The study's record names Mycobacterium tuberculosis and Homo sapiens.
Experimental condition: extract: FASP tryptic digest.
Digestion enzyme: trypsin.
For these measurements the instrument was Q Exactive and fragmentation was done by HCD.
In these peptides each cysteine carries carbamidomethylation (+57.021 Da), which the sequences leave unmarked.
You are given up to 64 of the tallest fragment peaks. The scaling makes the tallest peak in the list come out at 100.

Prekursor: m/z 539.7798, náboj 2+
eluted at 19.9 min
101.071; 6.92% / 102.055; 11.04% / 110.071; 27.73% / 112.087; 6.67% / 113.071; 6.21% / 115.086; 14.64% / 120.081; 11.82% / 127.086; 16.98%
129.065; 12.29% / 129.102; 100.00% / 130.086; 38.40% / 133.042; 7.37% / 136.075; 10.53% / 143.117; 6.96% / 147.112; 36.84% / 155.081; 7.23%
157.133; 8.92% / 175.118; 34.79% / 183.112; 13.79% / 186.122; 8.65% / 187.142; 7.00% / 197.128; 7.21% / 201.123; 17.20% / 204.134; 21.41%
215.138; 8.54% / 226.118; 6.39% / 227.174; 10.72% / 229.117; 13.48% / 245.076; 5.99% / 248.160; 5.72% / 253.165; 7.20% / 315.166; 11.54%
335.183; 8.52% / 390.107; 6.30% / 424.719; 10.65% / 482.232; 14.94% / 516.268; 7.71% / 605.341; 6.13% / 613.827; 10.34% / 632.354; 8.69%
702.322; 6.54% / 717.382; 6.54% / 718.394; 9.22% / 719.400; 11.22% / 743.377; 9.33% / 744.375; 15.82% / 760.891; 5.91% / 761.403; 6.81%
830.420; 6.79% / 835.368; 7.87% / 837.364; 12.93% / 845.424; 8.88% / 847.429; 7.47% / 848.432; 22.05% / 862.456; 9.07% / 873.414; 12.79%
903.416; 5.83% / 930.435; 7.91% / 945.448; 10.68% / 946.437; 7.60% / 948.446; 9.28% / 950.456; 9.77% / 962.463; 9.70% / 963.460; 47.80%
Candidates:
#1 KLCDNLSTK, 85%
Chemical formula: C44H79N13O16S; Calculated monoisotopic mass: 1077.5488 Da; Matched intensity: 27%; Measured neutral mass: 1077.545 Da
Fragment ions:
101.071; 6.92% (?) / 102.055; 11.04% (?) / 110.071; 27.73% (?) / 112.087; 6.67% (?) / 113.071; 6.21% (?) / 115.086; 14.64% (?) / 120.081; 11.82% (?) / 127.086; 16.98% (?)
129.065; 12.29% (?) / 129.102; 100.00% (y1-H2O) / 130.086; 38.40% (y1-NH3) / 133.042; 7.37% (immonium C(cam)) / 136.075; 10.53% (?) / 143.117; 6.96% (?) / 147.112; 36.84% (y1) / 155.081; 7.23% (?)
157.133; 8.92% (?) / 175.118; 34.79% (?) / 183.112; 13.79% (?) / 186.122; 8.65% (?) / 187.142; 7.00% (?) / 197.128; 7.21% (?) / 201.123; 17.20% (?) / 204.134; 21.41% (?)
215.138; 8.54% (?) / 226.118; 6.39% (?) / 227.174; 10.72% (?) / 229.117; 13.48% (?) / 245.076; 5.99% (?) / 248.160; 5.72% (y2) / 253.165; 7.20% (?) / 315.166; 11.54% (?)
335.183; 8.52% (?) / 390.107; 6.30% (?) / 424.719; 10.65% (?) / 482.232; 14.94% (?) / 516.268; 7.71% (?) / 605.341; 6.13% (?) / 613.827; 10.34% (?) / 632.354; 8.69% (?)
702.322; 6.54% (?) / 717.382; 6.54% (?) / 718.394; 9.22% (?) / 719.400; 11.22% (?) / 743.377; 9.33% (?) / 744.375; 15.82% (b6) / 760.891; 5.91% (?) / 761.403; 6.81% (?)
830.420; 6.79% (?) / 835.368; 7.87% (?) / 837.364; 12.93% (y7) / 845.424; 8.88% (?) / 847.429; 7.47% (?) / 848.432; 22.05% (?) / 862.456; 9.07% (?) / 873.414; 12.79% (?)
903.416; 5.83% (?) / 930.435; 7.91% (?) / 945.448; 10.68% (?) / 946.437; 7.60% (?) / 948.446; 9.28% (?) / 950.456; 9.77% (y8) / 962.463; 9.70% (?) / 963.460; 47.80% (?)